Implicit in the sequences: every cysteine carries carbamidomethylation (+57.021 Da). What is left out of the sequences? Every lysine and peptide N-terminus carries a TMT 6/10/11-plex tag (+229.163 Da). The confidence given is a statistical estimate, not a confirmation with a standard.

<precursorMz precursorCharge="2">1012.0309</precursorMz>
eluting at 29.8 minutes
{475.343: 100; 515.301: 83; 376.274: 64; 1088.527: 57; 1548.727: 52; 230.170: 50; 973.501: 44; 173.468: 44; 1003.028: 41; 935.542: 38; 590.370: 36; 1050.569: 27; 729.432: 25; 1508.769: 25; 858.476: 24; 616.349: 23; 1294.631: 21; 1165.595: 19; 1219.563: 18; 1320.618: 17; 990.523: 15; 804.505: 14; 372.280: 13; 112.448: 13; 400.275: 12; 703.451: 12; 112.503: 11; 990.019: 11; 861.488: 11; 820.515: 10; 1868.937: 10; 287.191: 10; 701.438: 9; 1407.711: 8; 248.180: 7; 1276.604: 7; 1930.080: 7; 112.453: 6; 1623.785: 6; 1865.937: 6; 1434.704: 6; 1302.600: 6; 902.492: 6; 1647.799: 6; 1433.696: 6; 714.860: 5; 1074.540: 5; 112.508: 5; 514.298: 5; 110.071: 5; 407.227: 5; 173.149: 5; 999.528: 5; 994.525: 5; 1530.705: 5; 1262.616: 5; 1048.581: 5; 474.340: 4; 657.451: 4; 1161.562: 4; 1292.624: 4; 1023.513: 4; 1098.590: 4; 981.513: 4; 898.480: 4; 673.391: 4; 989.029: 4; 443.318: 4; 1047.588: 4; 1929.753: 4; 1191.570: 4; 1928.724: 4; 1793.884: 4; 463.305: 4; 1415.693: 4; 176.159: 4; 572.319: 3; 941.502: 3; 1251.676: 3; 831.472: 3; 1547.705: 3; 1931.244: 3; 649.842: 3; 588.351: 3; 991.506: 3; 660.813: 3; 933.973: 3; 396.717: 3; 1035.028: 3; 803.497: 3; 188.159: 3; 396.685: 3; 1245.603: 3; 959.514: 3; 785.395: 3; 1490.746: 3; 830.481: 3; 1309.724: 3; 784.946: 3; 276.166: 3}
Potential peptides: {"GLDTIEDDMTIDVK": 0.99}
Mods: only the fixed ones | Chemical formula: C81[13C]8H149N17[15N]2O31S | Calculated monoisotopic mass: 2022.0597 Da | Error: -6.1 ppm | Bonds covered: 13 of 13 | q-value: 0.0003 | Protein match: Squalene synthase (CTHT_0047830, G0SAU6) | Organism: Chaetomium thermophilum | Order not shown by the fragments: none
Explained peaks:
  230.170 whole tag
  287.191 b1
  372.280 a2
  376.274 y1
  400.275 b2
  475.343 y2
  515.301 b3
  588.351 a4
  590.370 y3
  616.349 b4
  701.438 a5
  703.451 y4
  729.432 b5
  804.505 y5
  830.481 a6
  858.476 b6
  935.542 y6
  973.501 b7
  1003.028 parent-H2O^2
  1050.569 y7
  1088.527 b8
  1165.595 y8
  1191.570 a9
  1219.563 b9
  1292.624 a10
  1294.631 y9
  1302.600 b10-H2O
  1320.618 b10
  1407.711 y10
  1415.693 b11-H2O
  1433.696 b11
  1434.704 b11+i
  1490.746 y11-H2O
  1508.769 y11
  1530.705 b12-H2O
  1548.727 b12
  1623.785 y12
  1647.799 b13

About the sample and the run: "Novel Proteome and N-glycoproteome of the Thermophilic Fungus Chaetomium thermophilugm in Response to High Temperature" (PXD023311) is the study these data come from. The sample was sourced from Thermochaetoides thermophila. Sample details: strain: CGMCC 3.17990; material: mycelium; medium: CCM medium; time: 3 days growth; temperature: 30, 50 and 55 °C mixed in one TMT set; fraction: 4. The digestion used trypsin. Instrument: Q Exactive Plus, HCD.